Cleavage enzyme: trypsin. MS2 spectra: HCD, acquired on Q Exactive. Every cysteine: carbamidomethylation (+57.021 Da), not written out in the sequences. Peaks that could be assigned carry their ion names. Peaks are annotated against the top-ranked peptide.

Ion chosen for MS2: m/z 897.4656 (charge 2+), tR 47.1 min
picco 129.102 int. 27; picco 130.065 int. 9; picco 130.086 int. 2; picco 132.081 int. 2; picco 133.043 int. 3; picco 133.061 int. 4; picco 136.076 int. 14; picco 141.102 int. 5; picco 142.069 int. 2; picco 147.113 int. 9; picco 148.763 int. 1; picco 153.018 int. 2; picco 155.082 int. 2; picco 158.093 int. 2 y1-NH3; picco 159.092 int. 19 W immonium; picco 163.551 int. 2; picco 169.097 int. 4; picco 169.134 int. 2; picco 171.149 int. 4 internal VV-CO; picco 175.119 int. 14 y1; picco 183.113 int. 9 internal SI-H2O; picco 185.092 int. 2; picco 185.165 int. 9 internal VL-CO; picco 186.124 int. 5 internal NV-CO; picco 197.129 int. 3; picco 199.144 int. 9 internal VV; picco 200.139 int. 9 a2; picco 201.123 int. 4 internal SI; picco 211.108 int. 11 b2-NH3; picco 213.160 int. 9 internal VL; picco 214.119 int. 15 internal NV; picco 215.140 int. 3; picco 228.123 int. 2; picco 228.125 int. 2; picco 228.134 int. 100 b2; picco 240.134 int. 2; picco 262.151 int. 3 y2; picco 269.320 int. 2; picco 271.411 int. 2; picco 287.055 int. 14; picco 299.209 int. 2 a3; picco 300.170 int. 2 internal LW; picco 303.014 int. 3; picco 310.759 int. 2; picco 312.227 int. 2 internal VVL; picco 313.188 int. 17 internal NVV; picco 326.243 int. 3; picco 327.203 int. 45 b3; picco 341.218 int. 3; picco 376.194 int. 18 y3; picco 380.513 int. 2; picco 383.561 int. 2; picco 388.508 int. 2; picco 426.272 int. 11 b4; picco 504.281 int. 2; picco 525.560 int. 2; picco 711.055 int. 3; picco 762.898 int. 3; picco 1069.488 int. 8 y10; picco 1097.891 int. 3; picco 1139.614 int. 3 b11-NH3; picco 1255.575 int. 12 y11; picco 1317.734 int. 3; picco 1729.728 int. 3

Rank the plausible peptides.
INVVLWSGSSIFDNSR
Assignment confidence: almost certain

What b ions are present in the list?
b2, b3 and b4.

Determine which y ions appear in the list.
y1, y2, y3, y10 and y11.

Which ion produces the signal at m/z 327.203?
m/z 327.203 = b3; the first 3 residues (INV), charge 1+.

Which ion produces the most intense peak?
You are looking at b2 at m/z 228.134, which corresponds to the first 2 residues (IN), charge 1+.